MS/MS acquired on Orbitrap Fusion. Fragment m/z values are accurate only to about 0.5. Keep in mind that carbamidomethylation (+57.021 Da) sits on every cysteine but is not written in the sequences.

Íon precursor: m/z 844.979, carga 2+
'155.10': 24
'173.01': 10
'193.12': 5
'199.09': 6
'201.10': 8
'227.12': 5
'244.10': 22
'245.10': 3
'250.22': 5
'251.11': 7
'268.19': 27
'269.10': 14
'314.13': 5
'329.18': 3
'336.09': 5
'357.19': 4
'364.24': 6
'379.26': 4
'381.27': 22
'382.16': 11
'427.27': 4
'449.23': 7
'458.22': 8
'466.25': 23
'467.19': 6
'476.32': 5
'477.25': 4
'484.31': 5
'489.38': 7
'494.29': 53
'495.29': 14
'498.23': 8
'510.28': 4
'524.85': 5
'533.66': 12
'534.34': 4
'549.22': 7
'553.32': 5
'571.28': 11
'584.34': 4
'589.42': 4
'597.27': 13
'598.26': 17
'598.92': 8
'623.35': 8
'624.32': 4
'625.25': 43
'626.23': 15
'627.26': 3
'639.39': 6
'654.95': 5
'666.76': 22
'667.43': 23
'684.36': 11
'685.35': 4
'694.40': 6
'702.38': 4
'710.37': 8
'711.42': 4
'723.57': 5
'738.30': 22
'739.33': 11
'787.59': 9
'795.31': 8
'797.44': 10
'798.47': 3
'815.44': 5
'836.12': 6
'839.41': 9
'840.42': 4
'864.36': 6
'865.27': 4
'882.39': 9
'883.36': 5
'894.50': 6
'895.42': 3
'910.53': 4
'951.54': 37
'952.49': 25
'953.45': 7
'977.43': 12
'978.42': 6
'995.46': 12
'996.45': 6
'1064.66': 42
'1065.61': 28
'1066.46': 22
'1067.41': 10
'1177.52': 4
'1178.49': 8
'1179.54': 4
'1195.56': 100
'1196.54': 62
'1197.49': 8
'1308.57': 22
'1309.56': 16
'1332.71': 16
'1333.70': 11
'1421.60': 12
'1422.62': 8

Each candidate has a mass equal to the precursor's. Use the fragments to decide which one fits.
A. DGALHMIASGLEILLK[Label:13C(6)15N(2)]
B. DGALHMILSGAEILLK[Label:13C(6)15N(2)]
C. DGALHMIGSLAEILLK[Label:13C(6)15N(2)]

(C)

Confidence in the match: 0.99
Ions assigned: 155.10 (y1), 173.01 (b2), 244.10 (b3), 250.22 (y2-H2O), 251.11 (y2-NH3), 268.19 (y2), 329.18 (a4), 357.19 (b4), 364.24 (y3-NH3), 381.27 (y3), 466.25 (a5), 494.29 (y4 or b5), 597.27 (a6), 598.26 (y11 2+ or b12 2+), 623.35 (y5), 624.32 (y5 M+1), 625.25 (b6), 626.23 (b6 M+1), 694.40 (y6), 710.37 (a7), 723.57 (y13 2+), 738.30 (b7), 739.33 (b7 M+1), 787.59 (y15 2+), 795.31 (b8), 836.12 (precursor-H2O 2+), 864.36 (b9-H2O), 882.39 (b9), 883.36 (b9 M+1), 894.50 (y8), 895.42 (y8 M+1), 951.54 (y9), 952.49 (y9 M+1), 977.43 (b10-H2O), 978.42 (b10-H2O M+1), 995.46 (b10), 996.45 (b10 M+1), 1064.66 (y10), 1065.61 (y10 M+1), 1177.52 (b12-H2O), 1195.56 (b12 or y11), 1308.57 (b13), 1309.56 (b13 M+1), 1332.71 (y12), 1333.70 (y12 M+1), 1421.60 (b14), 1422.62 (b14 M+1)